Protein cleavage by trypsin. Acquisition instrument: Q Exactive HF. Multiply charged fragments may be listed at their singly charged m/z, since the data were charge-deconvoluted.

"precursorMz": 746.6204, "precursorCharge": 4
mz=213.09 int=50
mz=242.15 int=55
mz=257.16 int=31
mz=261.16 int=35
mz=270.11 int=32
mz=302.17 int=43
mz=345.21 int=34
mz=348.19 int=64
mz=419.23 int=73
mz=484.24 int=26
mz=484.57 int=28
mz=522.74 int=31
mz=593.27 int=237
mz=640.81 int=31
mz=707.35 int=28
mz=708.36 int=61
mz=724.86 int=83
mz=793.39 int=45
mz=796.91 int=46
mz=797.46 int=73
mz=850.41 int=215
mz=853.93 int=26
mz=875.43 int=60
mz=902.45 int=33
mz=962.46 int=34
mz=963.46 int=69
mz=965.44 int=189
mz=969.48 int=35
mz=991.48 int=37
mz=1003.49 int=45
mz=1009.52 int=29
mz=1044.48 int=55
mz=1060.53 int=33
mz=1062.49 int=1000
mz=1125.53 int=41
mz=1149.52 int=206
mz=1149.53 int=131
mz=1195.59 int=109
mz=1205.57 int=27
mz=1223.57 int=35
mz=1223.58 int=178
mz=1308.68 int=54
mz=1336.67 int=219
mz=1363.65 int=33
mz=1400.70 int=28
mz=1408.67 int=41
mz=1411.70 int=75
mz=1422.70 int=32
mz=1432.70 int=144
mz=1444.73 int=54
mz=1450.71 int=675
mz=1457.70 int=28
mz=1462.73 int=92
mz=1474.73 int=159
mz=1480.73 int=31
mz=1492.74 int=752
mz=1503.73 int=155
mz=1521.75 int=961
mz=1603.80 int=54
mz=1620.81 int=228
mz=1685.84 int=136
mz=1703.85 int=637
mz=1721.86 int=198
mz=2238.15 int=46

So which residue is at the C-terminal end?
Lysine, i.e. K.

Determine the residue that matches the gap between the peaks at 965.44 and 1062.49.
The peaks are 97.05 apart, matching proline (P) with residue mass 97.05.

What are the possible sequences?
LQTDHIGHTGYINAVTISPDGSLC(pam)ASGGK
Assignment confidence: very likely, 90%

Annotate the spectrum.
1062.49 (y11), 1521.75 (b14), 1450.71 (b13), 1703.85 (b16-H2O), 593.27 (y6), 1620.81 (b15), 1336.67 (b12), 850.41 (y9), 1149.52 (y12), 1721.86 (b16), 965.44 (y10), 1223.58 (b11), 1503.73 (b14-H2O), 1432.70 (b13-H2O), 1195.59 (a11), 1462.73 (y15), 419.23 (y5), 348.19 (y4), 708.36 (b6), 1044.48 (y11-H2O), 242.15 (b2), 1308.68 (a12), 1603.80 (b15-NH3), 213.09 (internal PD), 793.39 (y8), 302.17 (internal TIS), 261.16 (y3), 1363.65 (y14), 1060.53 (b10), 902.45 (b8), 270.11 (internal PDG), 522.74 (y11-H2O^2+), 484.57 (b13^3+ isotope), 1205.57 (b11-H2O), 484.24 (b13^3+)